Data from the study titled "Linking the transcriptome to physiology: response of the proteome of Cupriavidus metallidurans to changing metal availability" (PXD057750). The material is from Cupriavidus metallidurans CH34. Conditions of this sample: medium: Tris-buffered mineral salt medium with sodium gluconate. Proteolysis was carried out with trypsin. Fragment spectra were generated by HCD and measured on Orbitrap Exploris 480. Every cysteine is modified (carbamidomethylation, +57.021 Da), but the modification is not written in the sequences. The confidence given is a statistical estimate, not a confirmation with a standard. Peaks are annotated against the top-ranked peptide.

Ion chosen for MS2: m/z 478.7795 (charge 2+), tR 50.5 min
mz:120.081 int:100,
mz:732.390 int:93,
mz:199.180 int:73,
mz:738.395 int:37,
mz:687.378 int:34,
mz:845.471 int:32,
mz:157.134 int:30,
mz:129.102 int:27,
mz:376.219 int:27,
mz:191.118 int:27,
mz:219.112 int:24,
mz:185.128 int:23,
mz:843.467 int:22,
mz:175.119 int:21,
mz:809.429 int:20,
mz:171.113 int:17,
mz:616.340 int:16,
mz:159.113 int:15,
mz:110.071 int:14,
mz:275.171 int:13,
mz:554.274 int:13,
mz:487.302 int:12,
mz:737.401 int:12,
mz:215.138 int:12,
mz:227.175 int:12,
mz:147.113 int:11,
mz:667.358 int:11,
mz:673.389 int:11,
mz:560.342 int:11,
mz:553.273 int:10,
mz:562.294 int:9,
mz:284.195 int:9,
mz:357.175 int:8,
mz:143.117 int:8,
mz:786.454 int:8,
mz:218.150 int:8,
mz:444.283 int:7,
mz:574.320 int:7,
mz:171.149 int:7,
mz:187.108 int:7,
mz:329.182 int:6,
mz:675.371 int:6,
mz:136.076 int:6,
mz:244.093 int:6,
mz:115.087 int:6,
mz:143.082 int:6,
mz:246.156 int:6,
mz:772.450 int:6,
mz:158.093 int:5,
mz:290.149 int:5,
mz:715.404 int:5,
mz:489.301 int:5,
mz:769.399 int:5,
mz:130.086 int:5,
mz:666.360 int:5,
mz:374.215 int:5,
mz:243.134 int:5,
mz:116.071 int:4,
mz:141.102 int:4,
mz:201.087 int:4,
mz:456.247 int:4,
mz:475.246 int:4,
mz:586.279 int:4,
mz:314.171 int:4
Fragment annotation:
* 143.12 = a2
* 158.09 = y1-NH3
* 171.11 = b2
* 175.12 = y1
* 246.16 = y2
* 374.22 = y3
* 487.30 = y4
* 616.34 = y5
* 687.38 = y6
* 786.45 = y7
* 843.47 = y8
First choice: LGVAELQAR
Confidence: 0.99
Mods: none
Molecular formula: C41H73N13O13
Monoisotopic mass: 955.5451 Da
Precursor error: -0.7 ppm
Explained intensity: 16%
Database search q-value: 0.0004